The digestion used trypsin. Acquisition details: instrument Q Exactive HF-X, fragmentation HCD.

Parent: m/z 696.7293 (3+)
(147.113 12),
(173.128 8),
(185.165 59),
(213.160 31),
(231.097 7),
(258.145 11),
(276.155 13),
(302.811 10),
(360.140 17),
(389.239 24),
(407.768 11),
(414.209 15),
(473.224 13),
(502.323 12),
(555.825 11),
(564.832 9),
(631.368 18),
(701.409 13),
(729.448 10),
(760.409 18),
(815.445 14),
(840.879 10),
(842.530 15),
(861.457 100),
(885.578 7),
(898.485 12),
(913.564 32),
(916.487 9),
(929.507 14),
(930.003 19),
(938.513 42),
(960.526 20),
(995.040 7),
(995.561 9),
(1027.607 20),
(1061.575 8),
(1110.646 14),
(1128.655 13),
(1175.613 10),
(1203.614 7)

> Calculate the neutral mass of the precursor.
2087.166 Da, i.e. (m/z − 1.00728) × 3.

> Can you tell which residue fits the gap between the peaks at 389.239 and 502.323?
Between the peaks lies a gap of 113.084, matching leucine or isoleucine (L/I), for which the residue mass is 113.084.

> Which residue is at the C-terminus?
K (lysine).

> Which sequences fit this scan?
VLFVRNLANTVTEEILEK
Conf.: 99%

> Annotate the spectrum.
y1 (147.11) | y2 (276.16) | y3 (389.24) | y4 (502.32) | y5 (631.37) | y6 (760.41) | y7 (861.46) | y8 (960.53) | y9 (1061.58) | y10 (1175.61) | y14²⁺ (815.45) | y16²⁺ (938.51) | b2 (213.16) | b6 (729.45) | b7 (842.53) | b8 (913.56) | b9 (1027.61) | b10 (1128.66) | b10²⁺ (564.83) | y2-H2O (258.15) | y16-H2O²⁺ (929.51) | y16-NH3²⁺ (930.00) | b10-H2O (1110.65) | b10-H2O²⁺ (555.83) | a2 (185.17) | internal TE (231.10) | internal TEE (360.14) | internal TEEI (473.22)

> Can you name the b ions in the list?
b2, b6, b7, b8, b9 and b10.

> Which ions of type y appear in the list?
y1, y2, y3, y4, y5, y6, y7, y8, y9, y10, y14 and y16.

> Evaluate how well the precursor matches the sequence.
m/z (calc) = 696.7282; error = +1.6 ppm.

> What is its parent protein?
Heterogeneous nuclear ribonucleoprotein Q (Syncrip, Q7TMK9), residues 339 to 356.